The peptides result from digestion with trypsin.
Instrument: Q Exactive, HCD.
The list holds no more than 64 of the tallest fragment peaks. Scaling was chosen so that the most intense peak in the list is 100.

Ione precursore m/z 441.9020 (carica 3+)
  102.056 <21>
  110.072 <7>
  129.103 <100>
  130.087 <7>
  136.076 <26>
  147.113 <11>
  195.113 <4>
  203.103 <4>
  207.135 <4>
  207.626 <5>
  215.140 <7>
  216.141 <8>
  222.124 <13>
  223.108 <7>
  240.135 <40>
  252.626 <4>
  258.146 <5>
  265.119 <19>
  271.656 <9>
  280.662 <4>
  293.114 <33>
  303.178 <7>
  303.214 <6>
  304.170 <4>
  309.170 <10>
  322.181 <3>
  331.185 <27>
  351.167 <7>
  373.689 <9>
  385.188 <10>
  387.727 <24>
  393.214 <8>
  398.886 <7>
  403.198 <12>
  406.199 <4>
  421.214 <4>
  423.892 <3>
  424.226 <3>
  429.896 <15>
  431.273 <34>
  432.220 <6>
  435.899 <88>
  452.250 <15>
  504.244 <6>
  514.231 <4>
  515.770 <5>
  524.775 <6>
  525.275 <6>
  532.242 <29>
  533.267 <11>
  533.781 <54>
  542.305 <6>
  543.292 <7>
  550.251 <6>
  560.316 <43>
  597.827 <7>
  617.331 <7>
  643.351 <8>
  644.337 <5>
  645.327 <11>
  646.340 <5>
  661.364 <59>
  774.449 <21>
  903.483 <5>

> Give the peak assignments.
| m/z | ion |
|---|---|
| 147.113 | y1 |
| 303.214 | y2 |
| 431.273 | y3 |
| 216.141 | y3++ |
| 560.316 | y4 |
| 280.662 | y4++ |
| 661.364 | y5 |
| 331.185 | y5++ |
| 774.449 | y6 |
| 387.727 | y6++ |
| 903.483 | y7 |
| 452.250 | y7++ |
| 533.781 | y8++ |
| 597.827 | y9++ |
| 398.886 | y9+++ |
| 258.146 | b2 |
| 550.251 | b4 |
| 129.103 | y1-H2O |
| 130.087 | y1-NH3 |
| 207.626 | y3-NH3++ |
| 542.305 | y4-H2O |
| 543.292 | y4-NH3 |
| 271.656 | y4-H2O++ |
| 643.351 | y5-H2O |
| 644.337 | y5-NH3 |
| 322.181 | y5-H2O++ |
| 524.775 | y8-H2O++ |
| 240.135 | b2-H2O |
| 403.198 | b3-H2O |
| 532.242 | b4-H2O |
| 645.327 | b5-H2O |
| 373.689 | b6-H2O++ |
| 102.056 | a1 |
| 393.214 | a3 |
| 435.899 | precursor-H2O+++ |
| 215.140 | internal-IT |
| 265.119 | internal-YE-CO |
| 293.114 | internal-YE |
| 406.199 | internal-YEI |
| 136.076 | immonium Y |
| 525.275 | y8-H2O++ 13C |

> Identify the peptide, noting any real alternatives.
EKYEITEQRK
Conf.: very high, 99%